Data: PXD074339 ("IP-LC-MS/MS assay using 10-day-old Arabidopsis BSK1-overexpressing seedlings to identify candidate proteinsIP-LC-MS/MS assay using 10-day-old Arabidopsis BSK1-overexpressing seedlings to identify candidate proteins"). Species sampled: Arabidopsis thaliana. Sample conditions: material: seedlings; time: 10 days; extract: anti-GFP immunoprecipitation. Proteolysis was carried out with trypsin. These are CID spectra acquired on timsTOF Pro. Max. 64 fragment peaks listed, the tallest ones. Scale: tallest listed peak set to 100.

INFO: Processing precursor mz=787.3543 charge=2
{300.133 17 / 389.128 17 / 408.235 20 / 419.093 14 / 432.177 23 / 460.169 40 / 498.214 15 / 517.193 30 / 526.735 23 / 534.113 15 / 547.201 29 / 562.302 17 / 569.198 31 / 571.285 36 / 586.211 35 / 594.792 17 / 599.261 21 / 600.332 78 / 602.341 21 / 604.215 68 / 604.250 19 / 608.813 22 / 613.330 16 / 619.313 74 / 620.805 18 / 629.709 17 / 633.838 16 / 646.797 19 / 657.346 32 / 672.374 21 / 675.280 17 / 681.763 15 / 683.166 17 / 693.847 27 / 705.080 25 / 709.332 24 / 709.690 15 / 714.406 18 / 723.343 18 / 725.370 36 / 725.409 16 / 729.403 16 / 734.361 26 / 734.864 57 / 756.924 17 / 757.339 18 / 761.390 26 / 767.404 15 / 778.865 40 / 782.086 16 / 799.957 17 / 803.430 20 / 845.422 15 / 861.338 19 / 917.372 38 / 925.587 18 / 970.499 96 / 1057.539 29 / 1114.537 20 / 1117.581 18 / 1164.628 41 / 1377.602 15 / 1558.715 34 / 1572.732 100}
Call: [+57.0215]-GGQC[+57.0215]GSPC[+57.0215]IPC[+57.0215]PVK
Est. probability: 40%
Observed mass: 1572.694 Da
Explained peaks: b3 = 300.13; b4 = 460.17; b5 = 517.19; b6-H2O = 586.21; y5 = 600.33; b6 = 604.22; y8 = 970.50; y9 = 1057.54; y10 = 1114.54